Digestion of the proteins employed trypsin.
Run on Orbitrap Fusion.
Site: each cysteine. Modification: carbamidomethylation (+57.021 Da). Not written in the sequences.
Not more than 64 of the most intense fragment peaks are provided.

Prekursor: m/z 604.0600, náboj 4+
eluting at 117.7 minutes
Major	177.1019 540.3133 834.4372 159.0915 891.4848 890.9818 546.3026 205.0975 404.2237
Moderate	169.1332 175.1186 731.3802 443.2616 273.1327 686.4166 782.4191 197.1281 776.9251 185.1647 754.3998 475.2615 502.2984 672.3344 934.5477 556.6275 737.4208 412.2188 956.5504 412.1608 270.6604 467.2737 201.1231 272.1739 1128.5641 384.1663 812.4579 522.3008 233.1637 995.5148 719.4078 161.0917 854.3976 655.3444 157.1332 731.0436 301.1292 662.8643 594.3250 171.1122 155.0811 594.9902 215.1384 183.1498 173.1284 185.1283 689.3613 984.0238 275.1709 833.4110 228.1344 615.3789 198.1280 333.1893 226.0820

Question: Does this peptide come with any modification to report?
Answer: The answer is no.

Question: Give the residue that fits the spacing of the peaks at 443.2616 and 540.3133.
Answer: They sit 97.0517 apart, and that matches proline (P) (residue mass 97.0528).

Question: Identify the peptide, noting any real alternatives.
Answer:
1) GFQNWLDDLDRLQSGKPPAGAK | high, 99%

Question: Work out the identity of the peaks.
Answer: 177.10 a2, 540.31 y6, 834.44 y16 2+, 159.09 immonium W, 891.48 y17 2+ M+1, 890.98 y17 2+, 205.10 b2, 443.26 y5, 273.13 internal NW-CO, 776.93 y15 2+, 556.63 y16 3+, 270.66 y6 2+, 201.12 y2-NH3, 812.46 y9, 719.41 y14 2+, 301.13 internal NW, 662.86 y13 2+, 594.33 y17 3+, 984.02 y18 2+, 275.17 y3

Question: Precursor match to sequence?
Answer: Since the calculated m/z is 604.0619, the error works out to -3.2 ppm.

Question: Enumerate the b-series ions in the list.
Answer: b2.

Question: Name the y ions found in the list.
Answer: y3, y5, y6, y9, y13, y14, y15, y16, y17 and y18.

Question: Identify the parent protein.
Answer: Poly(3-hydroxyalkanoate) polymerase family protein (SPO0112, Q5LWS0, Ruegeria pomeroyi), residues 212 to 233.